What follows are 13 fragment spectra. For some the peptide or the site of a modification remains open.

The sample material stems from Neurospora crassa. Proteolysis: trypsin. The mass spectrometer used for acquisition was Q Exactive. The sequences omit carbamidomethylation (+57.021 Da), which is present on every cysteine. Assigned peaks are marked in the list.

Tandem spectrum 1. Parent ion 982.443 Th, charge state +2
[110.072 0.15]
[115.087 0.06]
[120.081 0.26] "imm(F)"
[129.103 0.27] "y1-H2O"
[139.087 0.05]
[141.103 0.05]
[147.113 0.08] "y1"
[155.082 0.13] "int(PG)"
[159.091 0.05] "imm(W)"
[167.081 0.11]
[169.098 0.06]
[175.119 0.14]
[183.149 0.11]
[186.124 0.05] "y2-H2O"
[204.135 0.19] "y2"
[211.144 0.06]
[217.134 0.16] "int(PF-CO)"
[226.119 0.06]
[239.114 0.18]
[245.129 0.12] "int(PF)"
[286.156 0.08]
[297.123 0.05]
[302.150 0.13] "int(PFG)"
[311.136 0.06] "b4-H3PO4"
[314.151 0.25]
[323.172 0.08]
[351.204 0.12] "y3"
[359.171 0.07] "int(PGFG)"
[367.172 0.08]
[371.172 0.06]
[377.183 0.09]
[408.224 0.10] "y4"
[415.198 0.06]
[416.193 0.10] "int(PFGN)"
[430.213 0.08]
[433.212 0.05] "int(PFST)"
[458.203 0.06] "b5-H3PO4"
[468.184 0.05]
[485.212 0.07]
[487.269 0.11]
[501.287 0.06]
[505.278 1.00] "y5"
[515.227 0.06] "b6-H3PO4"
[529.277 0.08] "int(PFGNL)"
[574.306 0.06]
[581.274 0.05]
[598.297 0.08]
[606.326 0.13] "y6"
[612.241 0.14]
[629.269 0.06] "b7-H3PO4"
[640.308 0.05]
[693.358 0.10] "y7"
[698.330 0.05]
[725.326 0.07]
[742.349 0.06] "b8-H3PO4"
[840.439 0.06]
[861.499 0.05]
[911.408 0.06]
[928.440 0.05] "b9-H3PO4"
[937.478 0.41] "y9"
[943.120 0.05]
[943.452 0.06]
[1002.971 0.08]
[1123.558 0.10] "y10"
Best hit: SGS[+79.9663]PFGNLWPFSTPGFGK selected as M+1, probability 90% or S[+79.9663]GSPFGNLWPFSTPGFGK selected as M+1, probability 5%
Too few site-determining ions to place the modification firmly.
Molecular formula: C90H124N21O27P; Calculated mass: 1961.8713 Da

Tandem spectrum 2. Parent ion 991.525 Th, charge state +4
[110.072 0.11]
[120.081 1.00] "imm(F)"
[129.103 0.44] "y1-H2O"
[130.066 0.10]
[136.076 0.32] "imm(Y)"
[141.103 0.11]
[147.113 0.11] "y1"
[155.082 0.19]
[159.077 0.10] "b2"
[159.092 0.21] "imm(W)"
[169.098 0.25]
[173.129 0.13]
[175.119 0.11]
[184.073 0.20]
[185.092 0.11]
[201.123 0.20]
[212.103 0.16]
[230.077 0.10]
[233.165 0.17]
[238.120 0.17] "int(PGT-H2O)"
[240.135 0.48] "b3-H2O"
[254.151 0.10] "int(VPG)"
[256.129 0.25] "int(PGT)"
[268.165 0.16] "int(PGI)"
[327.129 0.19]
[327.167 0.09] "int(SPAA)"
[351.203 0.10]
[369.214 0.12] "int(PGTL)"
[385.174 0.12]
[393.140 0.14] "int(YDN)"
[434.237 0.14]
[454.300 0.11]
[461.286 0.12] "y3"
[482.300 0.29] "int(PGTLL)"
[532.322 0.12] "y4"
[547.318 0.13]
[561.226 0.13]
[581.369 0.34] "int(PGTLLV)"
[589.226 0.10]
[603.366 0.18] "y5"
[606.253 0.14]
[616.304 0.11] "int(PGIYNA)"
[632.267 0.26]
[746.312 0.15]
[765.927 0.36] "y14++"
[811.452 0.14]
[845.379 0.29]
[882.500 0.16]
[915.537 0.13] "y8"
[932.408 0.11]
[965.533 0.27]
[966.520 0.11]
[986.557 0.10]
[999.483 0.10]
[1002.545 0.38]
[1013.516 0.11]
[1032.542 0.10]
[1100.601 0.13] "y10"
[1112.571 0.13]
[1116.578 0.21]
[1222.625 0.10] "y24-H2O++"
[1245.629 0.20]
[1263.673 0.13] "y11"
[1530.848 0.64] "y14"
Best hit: ASVPGTLLVTEATFISPAAGGYDNVPGIYNAAQIAAWKK selected as M+1, probability 55% or none of these, probability 45%

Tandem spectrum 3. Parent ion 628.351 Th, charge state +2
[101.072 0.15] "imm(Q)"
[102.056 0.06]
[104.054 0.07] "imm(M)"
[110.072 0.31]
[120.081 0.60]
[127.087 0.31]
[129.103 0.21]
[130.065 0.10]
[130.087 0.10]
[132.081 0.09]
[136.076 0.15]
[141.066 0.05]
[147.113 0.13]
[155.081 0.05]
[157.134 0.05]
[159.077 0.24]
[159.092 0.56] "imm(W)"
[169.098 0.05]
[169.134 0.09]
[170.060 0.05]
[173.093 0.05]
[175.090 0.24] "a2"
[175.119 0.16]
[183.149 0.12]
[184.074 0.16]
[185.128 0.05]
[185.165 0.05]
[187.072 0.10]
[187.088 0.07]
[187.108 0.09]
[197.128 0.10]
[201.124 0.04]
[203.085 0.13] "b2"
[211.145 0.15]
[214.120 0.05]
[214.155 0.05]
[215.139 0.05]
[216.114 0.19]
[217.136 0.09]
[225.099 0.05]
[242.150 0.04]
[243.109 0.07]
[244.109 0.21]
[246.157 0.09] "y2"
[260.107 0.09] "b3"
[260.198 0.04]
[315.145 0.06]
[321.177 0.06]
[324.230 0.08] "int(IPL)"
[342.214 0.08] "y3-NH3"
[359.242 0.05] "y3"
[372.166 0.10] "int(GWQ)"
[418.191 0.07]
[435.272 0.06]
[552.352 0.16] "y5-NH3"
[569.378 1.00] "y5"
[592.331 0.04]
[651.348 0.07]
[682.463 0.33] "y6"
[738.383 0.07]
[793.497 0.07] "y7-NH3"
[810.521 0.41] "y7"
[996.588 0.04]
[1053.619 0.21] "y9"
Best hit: AMGWQIPLLGR[+14.0157], probability 50% or none of these, probability 50%

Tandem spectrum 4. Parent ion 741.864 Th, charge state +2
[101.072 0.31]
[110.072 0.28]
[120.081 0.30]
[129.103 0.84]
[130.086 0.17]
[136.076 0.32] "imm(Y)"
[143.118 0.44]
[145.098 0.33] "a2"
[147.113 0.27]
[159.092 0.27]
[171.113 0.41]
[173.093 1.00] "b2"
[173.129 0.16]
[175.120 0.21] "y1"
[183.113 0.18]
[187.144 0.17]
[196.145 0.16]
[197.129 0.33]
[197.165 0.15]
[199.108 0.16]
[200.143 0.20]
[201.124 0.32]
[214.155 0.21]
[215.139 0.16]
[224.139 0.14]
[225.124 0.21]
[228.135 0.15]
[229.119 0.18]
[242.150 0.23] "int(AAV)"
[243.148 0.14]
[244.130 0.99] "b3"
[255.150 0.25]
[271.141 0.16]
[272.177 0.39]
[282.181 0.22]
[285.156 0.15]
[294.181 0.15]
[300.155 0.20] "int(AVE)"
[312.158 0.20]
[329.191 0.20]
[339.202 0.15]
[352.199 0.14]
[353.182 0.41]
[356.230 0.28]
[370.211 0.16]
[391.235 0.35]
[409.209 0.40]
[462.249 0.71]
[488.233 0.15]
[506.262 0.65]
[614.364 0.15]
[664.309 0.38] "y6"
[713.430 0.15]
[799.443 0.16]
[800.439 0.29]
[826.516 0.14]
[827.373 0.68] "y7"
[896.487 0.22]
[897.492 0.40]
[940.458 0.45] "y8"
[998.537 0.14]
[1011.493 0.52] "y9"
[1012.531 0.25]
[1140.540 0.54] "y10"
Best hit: TAAVEALYSD[+14.0157]MAAR, probability 45% or TAAVEALYSDMAAR[+14.0157], probability 20% or none of these, probability 35%
Too few site-determining ions to place the modification firmly.

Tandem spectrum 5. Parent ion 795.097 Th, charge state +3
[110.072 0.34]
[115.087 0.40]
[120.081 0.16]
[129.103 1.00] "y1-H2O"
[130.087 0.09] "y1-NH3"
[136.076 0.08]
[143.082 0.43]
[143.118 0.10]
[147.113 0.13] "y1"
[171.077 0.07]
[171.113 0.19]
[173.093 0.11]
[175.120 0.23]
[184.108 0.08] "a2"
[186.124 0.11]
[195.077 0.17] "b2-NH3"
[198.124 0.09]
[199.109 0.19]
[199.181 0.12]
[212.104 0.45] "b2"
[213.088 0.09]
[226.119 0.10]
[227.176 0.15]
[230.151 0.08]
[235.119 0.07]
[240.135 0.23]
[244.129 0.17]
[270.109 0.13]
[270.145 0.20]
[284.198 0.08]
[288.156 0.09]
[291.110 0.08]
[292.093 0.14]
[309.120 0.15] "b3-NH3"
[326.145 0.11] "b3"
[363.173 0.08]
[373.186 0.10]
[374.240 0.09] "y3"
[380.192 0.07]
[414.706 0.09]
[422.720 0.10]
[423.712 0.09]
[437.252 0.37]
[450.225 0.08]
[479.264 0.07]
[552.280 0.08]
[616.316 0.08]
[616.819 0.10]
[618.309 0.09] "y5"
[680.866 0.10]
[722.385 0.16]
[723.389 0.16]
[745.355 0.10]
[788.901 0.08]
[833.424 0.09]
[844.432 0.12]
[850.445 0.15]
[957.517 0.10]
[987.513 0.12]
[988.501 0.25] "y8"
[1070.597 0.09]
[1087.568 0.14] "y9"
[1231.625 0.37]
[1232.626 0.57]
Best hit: NPNVSTVILGATKVEQIEDNLK selected as M+1, probability 85% or NPN[+0.9840]VSTVILGATKVEQIEDNLK, probability 5%
A deamidated peptide is hard to tell from a heavier isotope of the unmodified one.
Molecular formula: C103H176N28O36; Calculated mass: 2381.2802 Da

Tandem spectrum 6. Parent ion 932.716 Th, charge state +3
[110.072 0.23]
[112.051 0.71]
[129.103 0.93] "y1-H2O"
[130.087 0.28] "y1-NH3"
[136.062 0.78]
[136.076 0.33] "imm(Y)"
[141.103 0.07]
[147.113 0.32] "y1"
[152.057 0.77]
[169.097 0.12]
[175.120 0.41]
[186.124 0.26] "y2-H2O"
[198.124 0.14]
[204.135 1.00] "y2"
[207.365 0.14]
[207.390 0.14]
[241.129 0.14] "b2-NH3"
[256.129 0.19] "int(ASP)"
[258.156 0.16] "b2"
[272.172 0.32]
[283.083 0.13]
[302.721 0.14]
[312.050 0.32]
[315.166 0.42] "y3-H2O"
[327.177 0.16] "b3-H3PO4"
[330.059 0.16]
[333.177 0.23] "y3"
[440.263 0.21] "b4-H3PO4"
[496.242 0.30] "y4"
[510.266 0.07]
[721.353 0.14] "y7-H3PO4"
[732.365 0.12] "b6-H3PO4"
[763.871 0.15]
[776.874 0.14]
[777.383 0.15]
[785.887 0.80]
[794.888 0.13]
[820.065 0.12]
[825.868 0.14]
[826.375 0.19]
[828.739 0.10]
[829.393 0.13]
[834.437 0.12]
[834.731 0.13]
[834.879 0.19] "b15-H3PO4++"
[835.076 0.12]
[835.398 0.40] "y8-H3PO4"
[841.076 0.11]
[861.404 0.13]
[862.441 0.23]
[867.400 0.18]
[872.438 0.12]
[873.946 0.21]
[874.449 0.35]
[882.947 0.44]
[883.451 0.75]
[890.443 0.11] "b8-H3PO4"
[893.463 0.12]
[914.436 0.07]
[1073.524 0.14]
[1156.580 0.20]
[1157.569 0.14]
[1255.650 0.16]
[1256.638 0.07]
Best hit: TRS[+79.9663]LYEASPGGERTT[+79.9663]PNGS[+79.9663]VYEGK, probability 45% or TRS[+79.9663]LYEASPGGERT[+79.9663]TPNGS[+79.9663]VYEGK, probability 25% or TRS[+79.9663]LYEAS[+79.9663]PGGERTTPNGS[+79.9663]VYEGK, probability 15%
Too few site-determining ions to place the modification firmly.

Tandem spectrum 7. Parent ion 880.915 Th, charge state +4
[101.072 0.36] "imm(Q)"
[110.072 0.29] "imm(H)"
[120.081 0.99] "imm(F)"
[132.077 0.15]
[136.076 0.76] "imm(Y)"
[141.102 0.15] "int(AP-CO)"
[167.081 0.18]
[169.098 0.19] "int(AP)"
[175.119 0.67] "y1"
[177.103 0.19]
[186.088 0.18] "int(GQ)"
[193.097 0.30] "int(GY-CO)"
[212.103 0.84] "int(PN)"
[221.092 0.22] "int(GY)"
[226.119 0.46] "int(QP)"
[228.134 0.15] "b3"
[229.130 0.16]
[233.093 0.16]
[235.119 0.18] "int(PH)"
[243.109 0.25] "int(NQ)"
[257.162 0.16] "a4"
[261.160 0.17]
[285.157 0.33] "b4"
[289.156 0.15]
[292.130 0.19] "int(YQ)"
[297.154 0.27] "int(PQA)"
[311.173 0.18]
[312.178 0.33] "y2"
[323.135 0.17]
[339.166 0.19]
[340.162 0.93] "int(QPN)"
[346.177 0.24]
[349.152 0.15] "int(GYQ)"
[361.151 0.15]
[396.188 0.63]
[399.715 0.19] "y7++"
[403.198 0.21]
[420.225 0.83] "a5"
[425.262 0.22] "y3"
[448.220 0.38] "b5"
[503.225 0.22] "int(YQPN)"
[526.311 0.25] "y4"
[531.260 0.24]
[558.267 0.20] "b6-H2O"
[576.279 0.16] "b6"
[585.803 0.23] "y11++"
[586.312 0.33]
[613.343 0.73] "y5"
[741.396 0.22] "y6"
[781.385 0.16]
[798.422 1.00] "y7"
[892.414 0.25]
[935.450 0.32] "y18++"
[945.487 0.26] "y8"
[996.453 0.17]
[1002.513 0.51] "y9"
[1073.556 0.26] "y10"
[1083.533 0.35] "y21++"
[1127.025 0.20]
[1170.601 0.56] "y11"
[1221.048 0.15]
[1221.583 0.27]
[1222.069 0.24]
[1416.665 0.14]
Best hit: GGLGYQPNQYGMSPQAPHGYASSPAGFGQSTLHR selected as M+2, probability 85% or GGLGYQPN[+0.9840]QYGMSPQAPHGYASSPAGFGQSTLHR selected as M+1, probability 10%
A deamidated peptide is hard to tell from a heavier isotope of the unmodified one.
Molecular formula: C154H224N46O48S; Calculated mass: 3517.6222 Da

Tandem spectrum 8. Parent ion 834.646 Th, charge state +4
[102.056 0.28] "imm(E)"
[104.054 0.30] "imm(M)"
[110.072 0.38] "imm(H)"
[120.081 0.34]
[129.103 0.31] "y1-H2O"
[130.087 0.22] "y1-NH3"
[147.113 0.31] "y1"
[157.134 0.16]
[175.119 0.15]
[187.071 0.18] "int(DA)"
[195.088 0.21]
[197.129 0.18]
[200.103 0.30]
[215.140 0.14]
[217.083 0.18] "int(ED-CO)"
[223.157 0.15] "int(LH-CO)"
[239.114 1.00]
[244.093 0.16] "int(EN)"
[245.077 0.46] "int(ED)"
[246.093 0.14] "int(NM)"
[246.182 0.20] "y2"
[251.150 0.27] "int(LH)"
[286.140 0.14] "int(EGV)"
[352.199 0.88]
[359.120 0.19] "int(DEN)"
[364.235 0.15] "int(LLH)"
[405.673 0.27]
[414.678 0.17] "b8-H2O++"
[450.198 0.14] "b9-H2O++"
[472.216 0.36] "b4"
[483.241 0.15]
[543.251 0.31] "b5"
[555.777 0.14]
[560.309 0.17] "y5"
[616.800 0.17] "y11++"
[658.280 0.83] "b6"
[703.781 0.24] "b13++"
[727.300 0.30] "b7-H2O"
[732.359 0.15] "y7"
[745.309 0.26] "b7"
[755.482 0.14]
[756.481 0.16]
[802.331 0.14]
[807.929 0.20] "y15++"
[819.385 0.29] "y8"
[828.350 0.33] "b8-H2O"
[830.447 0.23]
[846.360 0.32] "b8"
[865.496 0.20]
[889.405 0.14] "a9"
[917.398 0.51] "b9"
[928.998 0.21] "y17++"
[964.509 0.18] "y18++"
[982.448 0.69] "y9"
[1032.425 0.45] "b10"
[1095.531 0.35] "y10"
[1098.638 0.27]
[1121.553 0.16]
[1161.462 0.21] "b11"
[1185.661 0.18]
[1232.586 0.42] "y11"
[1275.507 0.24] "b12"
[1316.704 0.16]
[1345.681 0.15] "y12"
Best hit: RAEDADSTADENMALEGVLLHIYSGDENAVK selected as M+2, probability 99%
Molecular formula: C139H221N39O54S; Calculated mass: 3332.5467 Da

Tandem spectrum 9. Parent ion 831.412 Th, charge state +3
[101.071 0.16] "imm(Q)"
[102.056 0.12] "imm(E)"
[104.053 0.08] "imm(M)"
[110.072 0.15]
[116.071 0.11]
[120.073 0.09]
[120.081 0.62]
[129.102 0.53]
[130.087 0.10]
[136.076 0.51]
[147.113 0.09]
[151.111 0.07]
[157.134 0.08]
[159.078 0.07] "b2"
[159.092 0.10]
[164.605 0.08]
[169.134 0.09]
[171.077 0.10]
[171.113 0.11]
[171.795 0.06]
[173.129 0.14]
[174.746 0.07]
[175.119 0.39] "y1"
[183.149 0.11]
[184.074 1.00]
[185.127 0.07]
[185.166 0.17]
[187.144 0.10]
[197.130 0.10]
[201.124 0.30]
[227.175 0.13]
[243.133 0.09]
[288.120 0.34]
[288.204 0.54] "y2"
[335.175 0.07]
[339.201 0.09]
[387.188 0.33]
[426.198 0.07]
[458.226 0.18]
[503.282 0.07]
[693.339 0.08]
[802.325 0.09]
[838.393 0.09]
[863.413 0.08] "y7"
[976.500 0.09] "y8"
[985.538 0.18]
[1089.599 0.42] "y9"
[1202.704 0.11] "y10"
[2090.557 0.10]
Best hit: TGQGMDDLEDNILLLSEMLDIR selected as M+1, probability 60% or TGQ[+0.9840]GMDDLEDNILLLSEMLDIR, probability 15% or none of these, probability 25%
A deamidated peptide is hard to tell from a heavier isotope of the unmodified one.

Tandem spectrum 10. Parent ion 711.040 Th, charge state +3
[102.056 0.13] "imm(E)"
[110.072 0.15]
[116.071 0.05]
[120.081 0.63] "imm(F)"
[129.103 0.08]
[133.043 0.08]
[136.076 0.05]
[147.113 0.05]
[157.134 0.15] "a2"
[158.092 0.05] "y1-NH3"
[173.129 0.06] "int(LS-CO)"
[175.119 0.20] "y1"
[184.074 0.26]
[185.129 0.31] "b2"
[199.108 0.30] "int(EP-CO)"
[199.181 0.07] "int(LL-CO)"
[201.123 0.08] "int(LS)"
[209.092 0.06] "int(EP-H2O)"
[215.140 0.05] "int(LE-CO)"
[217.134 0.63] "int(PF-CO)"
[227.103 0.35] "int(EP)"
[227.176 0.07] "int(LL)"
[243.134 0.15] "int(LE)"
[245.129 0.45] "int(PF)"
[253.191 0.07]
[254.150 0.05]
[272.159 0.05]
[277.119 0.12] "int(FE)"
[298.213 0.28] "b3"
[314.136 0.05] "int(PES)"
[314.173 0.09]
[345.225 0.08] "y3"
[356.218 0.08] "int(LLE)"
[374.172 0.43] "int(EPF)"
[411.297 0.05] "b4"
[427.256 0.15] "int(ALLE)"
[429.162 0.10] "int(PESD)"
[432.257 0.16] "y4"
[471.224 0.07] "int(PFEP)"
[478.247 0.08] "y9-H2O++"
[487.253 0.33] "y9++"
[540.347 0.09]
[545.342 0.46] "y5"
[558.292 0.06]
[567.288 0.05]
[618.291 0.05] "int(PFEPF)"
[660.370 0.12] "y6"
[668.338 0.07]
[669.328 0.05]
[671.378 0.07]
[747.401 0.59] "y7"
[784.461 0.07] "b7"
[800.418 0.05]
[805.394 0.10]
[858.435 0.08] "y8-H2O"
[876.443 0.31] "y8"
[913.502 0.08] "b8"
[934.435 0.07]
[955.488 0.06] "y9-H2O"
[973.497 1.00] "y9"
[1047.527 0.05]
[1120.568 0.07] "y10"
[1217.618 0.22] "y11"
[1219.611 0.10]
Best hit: LALLEPFEPFPESDLSGLR selected as M+1, probability 99%
Molecular formula: C99H152N22O30; Calculated mass: 2129.1045 Da

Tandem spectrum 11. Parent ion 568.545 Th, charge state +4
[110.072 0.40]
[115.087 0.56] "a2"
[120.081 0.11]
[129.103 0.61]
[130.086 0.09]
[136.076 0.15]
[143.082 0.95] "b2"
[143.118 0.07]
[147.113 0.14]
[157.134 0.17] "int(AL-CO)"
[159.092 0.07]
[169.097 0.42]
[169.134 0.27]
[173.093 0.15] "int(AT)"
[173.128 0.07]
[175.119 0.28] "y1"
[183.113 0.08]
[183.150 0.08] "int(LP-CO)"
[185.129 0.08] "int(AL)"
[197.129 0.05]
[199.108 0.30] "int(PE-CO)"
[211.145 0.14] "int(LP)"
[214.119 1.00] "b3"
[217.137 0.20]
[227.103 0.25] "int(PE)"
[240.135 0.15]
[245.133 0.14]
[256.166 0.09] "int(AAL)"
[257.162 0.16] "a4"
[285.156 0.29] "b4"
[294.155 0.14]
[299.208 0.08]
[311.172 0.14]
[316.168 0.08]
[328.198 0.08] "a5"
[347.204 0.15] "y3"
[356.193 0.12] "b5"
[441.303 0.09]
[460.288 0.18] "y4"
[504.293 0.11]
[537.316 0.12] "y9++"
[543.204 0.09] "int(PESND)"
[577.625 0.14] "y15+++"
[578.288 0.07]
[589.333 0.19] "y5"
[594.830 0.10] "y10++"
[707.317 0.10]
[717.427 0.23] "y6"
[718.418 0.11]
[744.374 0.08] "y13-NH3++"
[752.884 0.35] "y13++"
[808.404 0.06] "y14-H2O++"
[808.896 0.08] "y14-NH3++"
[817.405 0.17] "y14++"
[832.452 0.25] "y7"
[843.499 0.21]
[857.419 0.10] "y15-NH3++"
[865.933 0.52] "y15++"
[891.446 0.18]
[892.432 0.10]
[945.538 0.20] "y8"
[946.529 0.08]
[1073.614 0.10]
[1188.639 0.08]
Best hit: AAAAAALPESNDDKLDKEIATR selected as M+1, probability 99%
Molecular formula: C95H160N28O36; Calculated mass: 2269.1550 Da

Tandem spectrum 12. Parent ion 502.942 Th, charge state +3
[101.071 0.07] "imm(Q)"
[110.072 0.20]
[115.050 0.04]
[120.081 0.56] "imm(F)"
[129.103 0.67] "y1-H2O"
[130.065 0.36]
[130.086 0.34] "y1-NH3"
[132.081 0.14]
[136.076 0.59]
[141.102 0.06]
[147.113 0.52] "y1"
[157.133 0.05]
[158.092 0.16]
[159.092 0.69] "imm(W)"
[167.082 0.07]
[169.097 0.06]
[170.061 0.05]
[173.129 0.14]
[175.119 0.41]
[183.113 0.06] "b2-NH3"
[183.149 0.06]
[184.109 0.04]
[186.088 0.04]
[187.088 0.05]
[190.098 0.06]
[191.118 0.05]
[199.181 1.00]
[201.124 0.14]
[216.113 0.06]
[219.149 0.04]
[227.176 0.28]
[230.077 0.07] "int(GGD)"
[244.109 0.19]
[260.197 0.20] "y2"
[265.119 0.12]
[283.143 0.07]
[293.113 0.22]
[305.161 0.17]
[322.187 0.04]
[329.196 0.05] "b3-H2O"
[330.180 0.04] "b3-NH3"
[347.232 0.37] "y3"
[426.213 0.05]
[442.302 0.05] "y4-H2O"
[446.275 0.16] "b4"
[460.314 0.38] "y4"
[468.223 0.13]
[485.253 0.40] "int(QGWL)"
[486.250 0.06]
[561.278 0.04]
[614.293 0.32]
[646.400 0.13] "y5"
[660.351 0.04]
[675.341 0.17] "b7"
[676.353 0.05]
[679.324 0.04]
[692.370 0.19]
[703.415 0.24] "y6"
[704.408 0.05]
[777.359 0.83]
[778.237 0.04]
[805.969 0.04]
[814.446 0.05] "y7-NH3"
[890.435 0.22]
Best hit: KAFVGGDQGWLSLK selected as M+1, probability 99%
Molecular formula: C70H108N18O19; Calculated mass: 1504.8038 Da

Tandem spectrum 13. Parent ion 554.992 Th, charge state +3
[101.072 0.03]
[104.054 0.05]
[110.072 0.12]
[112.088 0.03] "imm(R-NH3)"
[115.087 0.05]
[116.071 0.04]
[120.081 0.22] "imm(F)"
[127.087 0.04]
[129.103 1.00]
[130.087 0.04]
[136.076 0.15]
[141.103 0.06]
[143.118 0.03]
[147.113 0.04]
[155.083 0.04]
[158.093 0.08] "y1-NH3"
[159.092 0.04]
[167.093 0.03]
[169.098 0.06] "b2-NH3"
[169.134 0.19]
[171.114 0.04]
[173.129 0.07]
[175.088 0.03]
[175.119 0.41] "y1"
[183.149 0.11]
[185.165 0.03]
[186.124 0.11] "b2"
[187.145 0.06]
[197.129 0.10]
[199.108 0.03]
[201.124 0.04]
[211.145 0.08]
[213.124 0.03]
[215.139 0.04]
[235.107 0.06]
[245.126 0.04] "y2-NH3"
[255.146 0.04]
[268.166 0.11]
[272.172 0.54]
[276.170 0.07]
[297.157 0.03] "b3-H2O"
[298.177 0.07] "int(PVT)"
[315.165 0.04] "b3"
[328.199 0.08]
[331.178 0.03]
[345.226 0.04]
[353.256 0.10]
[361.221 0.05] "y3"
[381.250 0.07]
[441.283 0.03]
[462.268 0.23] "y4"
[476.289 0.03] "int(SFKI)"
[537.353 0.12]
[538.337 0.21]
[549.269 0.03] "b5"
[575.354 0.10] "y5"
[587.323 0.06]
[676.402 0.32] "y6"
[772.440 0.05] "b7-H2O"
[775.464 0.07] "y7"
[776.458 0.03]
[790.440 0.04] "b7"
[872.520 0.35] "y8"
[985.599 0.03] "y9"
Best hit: GKESFKIPVTITVSR selected as M+1, probability 99%
Molecular formula: C75H128N20O22; Calculated mass: 1660.9512 Da